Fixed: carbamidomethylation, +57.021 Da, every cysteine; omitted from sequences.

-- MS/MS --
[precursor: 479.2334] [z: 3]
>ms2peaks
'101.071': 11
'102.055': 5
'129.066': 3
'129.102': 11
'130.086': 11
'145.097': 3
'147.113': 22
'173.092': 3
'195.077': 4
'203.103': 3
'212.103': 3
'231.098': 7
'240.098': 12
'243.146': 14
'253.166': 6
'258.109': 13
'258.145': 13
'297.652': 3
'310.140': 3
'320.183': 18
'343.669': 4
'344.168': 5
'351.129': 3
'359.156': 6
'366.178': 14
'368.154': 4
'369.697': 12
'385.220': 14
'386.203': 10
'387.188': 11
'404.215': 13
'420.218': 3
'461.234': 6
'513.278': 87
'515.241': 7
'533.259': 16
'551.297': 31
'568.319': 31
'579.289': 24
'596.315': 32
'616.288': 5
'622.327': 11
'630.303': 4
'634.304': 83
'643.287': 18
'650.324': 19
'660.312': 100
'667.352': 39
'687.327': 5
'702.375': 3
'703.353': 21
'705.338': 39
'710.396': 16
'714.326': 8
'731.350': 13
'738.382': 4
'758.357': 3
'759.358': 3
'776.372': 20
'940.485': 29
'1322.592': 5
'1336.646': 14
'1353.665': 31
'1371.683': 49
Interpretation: IRDQM(ox)AATEQEK
P(correct): 99%
Modifications: oxidation on M5; Intensity explained: 67%; Bond coverage: 9 of 11; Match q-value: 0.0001; Observed mass: 1434.678 Da; Order not fixed by the main ion series: R2-D3, Q10-E11
Fragment ions:
660.312,b5
513.278,b4
634.304,y5
705.338,y6
667.352,b6-64
596.315,b5-64
147.113,y1
703.353,a6
776.372,y7
643.287,b5-17
533.259,y4
366.178,b6^2
385.220,b3
258.145,y2-18
258.109,int. EQ
731.350,b6
404.215,y3
240.098,int. EQ-18
129.102,y1-18
387.188,y3-17
130.086,y1-17
101.071,imm. Q
386.203,y3-18
714.326,b6-17
231.098,int. TE
515.241,y4-18
359.156,int. TEQ
253.166,b2-17
1322.592,y11
102.055,imm. E
616.288,y5-18
344.168,y6-18^2
687.327,y6-18
759.358,y7-17
145.097,int. AT-28
173.092,int. AT
203.103,int. TE-28
758.357,y7-18

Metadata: The analysed material came from Danio rerio. Protein digestion was performed with trypsin. The mass spectrometer used for acquisition was Q Exactive. The peak lists were processed by MaxQuant, which moves fragments of known charge to their 1+ m/z.